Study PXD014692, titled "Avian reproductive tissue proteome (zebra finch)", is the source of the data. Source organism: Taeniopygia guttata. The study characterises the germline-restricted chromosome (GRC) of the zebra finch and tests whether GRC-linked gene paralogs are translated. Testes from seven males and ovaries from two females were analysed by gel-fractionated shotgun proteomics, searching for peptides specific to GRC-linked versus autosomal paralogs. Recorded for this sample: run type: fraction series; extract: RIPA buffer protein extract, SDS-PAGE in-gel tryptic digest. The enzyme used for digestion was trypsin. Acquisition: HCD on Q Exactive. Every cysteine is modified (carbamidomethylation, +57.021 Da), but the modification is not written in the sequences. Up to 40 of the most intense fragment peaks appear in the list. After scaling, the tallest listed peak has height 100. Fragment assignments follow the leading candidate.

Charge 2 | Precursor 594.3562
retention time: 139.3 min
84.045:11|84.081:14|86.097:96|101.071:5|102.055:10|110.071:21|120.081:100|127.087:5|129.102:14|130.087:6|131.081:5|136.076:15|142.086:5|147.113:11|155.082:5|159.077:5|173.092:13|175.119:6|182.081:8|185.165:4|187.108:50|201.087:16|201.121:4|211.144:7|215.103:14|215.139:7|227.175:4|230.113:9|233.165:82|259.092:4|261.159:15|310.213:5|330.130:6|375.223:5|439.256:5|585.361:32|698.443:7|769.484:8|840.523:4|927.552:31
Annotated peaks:
147.113  y1 +K
375.223  y3 +VE
585.361  y5 +PL
698.443  y6 +L
769.484  y7 +A
840.523  y8 +A
927.552  y9 +S
261.159  b2 +FI
129.102  y1-H2O
130.087  y1-NH3
233.165  a2
131.081  int. SA-CO
159.077  int. SA
201.121  int. IS
211.144  int. LP
230.113  int. SAA
310.213  int. PLV
439.256  int. PLVE
84.045  E-H2O immonium
84.081  K-NH3 immonium
86.097  L/I immonium
102.055  E immonium
120.081  F immonium
Proposed peptide: FISAALPLVEK
Conf.: high
Modified residues: none
Formula: C57H94N12O15
Precursor error: +1.4 ppm
Matched intensity: 72%
Species: Taeniopygia guttata
Measured neutral mass: 1186.698 Da
Order taken from the database: F1-I2, P7-L8, V9-E10